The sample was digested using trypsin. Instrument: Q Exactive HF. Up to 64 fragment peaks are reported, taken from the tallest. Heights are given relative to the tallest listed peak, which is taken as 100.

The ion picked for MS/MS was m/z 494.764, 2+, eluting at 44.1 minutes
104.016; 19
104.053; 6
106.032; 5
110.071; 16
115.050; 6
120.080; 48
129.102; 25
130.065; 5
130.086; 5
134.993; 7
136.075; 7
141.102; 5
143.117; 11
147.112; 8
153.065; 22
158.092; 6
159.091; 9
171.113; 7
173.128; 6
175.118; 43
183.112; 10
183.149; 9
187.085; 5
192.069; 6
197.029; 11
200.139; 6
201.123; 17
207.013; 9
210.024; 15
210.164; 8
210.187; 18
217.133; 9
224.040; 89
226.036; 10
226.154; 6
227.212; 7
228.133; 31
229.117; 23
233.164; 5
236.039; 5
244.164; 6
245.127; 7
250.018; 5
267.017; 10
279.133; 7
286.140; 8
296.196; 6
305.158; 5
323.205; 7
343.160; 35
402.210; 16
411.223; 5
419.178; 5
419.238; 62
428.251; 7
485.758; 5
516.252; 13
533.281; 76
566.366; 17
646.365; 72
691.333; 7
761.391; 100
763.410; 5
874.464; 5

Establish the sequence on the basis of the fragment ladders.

With m/z 494.764 and charge 2+, the precursor has a neutral mass of 987.513 Da.

The y series is read from the C-terminus and starts from water plus a proton (19.018):
y1 175.118: +156.100 = R
y3 419.238: +244.120 = a gap that may be F + P, or L/I + M (this step gives no order)
y4 533.281: +114.043 = N
y5 646.365: +113.084 = L/I
y6 761.391: +115.026 = D
Final y -> MH+: 227.13 = a gap that may be A + R, or L/I + N, or Q + V (this step gives no order)

b series, read from the N-terminus, beginning at a proton (1.007):
b 115.050: +114.043 = perhaps N, or G + G
b 228.133: +113.083 = L/I
b 343.160: +115.027 = D

Reading, N- to C-terminus: [114.043]LDLN[244.120]R (unresolved stretches are given as masses). L stands for leucine or isoleucine, which have the same mass.

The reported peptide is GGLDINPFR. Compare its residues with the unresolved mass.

Gap 114.043 -> GG (114.043)
Gap 244.120 -> PF (244.121)
Its calculated mass is 987.514 Da, and the precursor gives 987.513.

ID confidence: firm, 99%
Annotation: b2 = 115.050, F immonium = 120.080, int GL-CO = 143.117, y1-NH3 = 158.092, int GL = 171.113, y1 = 175.118, a3 = 200.139, int LD-CO = 201.123, int PF-CO = 217.133, b3 = 228.133, int LD = 229.117, int PF = 245.127, int GLD = 286.140, y2-NH3 = 305.158, b4 = 343.160, y3-NH3 = 402.210, y3 = 419.238, parent-H2O++ = 485.758, y4-NH3 = 516.252, y4 = 533.281, y5 = 646.365, y6 = 761.391